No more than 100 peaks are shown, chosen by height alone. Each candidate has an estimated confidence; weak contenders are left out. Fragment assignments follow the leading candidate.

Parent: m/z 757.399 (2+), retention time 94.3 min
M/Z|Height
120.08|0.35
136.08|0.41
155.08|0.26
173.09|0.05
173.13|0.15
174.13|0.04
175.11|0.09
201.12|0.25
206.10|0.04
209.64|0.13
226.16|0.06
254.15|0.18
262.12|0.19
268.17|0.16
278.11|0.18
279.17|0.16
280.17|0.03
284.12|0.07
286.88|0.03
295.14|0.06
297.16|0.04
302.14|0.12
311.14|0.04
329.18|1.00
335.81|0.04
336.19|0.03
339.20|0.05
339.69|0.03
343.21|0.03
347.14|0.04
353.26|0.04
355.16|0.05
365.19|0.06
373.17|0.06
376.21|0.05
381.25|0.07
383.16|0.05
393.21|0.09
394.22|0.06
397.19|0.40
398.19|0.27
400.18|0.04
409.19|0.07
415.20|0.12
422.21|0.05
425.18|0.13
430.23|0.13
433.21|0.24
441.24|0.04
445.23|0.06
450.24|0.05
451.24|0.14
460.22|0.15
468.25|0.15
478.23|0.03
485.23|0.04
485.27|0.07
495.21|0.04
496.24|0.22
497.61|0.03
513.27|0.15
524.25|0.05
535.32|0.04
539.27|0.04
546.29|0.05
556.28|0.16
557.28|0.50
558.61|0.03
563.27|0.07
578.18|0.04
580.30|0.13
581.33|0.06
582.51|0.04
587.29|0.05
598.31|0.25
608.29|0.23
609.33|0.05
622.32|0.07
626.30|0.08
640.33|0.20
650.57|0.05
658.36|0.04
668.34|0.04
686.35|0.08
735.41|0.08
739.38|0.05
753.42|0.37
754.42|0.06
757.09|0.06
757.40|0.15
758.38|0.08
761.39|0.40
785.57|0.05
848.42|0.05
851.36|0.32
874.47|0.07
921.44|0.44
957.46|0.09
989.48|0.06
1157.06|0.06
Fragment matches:
120.08  imm. F
155.08  b2-H2O
173.09  b2
175.11  y2
254.15  int PGV
268.17  int PGL
284.12  b3-H2O
302.14  b3
329.18  y4
339.20  int APGL
355.16  b4-H2O
373.17  b4
381.25  int PGLI
430.23  y5
433.21  int PSFT
587.29  int PSFTPG
622.32  b7-H2O
640.33  b7
735.41  b8-H2O
753.42  b8
754.42  b8 isotope
757.40  parent++
761.39  y8
874.47  y9
Sequence: ATEAPGLIPSFTPGVG, probability 0.99
Elemental formula: C69H108N16O22
Theoretical neutral mass: 1512.7824 Da
Organism: Homo sapiens
Observed mass: 1512.783 Da
Residues whose order the peaks leave open: A1-T2, P5-L7, P9-F11, P13-G14, V15-G16

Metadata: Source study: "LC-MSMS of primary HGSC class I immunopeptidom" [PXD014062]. Material from Homo sapiens was analysed. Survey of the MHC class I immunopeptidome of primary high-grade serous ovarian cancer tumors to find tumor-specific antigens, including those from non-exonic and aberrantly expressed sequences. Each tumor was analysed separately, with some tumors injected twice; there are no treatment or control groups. There was no protease digestion in this experiment. Recorded on Q Exactive HF.